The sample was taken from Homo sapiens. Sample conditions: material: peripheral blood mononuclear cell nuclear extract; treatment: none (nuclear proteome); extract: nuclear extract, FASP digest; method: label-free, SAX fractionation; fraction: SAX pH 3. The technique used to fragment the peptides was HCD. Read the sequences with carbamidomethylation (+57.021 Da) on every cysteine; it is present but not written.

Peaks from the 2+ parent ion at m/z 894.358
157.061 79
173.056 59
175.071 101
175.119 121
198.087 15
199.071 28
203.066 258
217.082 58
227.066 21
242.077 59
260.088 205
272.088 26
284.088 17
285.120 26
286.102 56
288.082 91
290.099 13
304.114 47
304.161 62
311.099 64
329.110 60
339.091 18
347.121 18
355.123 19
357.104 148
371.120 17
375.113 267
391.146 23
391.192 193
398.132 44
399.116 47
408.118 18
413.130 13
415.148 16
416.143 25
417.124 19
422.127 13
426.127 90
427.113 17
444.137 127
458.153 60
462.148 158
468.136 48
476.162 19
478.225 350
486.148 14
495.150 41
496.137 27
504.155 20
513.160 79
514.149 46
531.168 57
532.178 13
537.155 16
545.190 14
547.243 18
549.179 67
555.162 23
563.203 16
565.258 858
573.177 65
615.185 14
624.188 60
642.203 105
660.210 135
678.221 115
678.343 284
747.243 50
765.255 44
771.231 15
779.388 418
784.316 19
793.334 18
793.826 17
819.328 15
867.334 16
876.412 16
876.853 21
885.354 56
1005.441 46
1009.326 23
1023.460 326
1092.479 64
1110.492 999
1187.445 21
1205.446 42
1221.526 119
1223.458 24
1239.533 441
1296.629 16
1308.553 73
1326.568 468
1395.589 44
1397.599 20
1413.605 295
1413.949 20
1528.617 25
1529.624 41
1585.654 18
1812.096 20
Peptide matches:
* SDGDSSESEDTLSSSER 0.99
Modified residues: none
Chemical formula: C66H106N20O38
Share of listed intensity explained: 84%
From protein: Serine/threonine-protein kinase VRK3 (VRK3, Q8IV63)
Residues: 78-94
Residues the ladder does not order: S1-D2, E9-D10
Fragment annotation:
173.056: int(DG)
175.071: a2
175.119: y1
199.071: int(SE-H2O)
203.066: b2
217.082: int(SE)
242.077: b3-H2O
260.088: b3
272.088: int(DSS-H2O)
286.102: int(SSE-H2O)
288.082: int(DGD)
290.099: int(DSS)
304.114: int(SSE)
304.161: y2
347.121: a4
357.104: b4-H2O
375.113: b4
391.146: int(SSES)
391.192: y3
444.137: b5-H2O
462.148: b5
478.225: y4
531.168: b6-H2O
547.243: y5-H2O
549.179: b6
565.258: y5
660.210: b7-H2O
678.221: b7
678.343: y6
747.243: b8-H2O
765.255: b8
779.388: y7
784.316: y15-H2O²⁺
793.334: y15²⁺
876.412: y8-H2O
885.354: precursor-H2O²⁺
1005.441: y9-H2O
1009.326: b10
1023.460: y9
1092.479: y10-H2O
1110.492: y10
1205.446: b12-H2O
1221.526: y11-H2O
1223.458: b12
1239.533: y11
1308.553: y12-H2O
1326.568: y12
1395.589: y13-H2O
1413.605: y13
1528.617: y14
1529.624: y14 13C
1585.654: y15